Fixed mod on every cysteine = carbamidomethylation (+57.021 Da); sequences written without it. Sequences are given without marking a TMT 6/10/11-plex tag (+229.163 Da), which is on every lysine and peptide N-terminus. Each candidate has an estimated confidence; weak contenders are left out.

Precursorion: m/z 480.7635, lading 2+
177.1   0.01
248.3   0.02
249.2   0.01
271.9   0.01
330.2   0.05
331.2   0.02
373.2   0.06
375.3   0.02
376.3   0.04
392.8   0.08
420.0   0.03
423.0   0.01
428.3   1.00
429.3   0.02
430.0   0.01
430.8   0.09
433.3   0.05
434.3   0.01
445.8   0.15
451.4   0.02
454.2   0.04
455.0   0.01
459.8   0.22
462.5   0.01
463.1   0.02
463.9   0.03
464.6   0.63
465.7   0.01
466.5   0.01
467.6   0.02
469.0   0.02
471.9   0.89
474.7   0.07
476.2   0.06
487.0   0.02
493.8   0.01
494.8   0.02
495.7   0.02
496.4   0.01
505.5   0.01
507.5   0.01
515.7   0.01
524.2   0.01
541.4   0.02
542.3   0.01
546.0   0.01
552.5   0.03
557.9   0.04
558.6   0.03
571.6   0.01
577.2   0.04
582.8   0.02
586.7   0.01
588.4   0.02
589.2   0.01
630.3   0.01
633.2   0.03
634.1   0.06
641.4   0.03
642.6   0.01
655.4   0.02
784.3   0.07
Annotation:
ion	m/z
y4	420.0
b2	428.3
b2+i	429.3
precursor-18^2	471.9
b5	784.3
Best match: TPINEAS
Confidence: likely
Also possible: none found
Precursor neutral mass: 959.512 Da

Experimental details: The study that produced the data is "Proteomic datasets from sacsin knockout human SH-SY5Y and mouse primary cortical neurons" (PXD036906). In terms of species, the sample is from Mus musculus. Cleavage enzyme: trypsin. Frag. method: CID. MS2 resolution: low (0.5 m/z tolerance).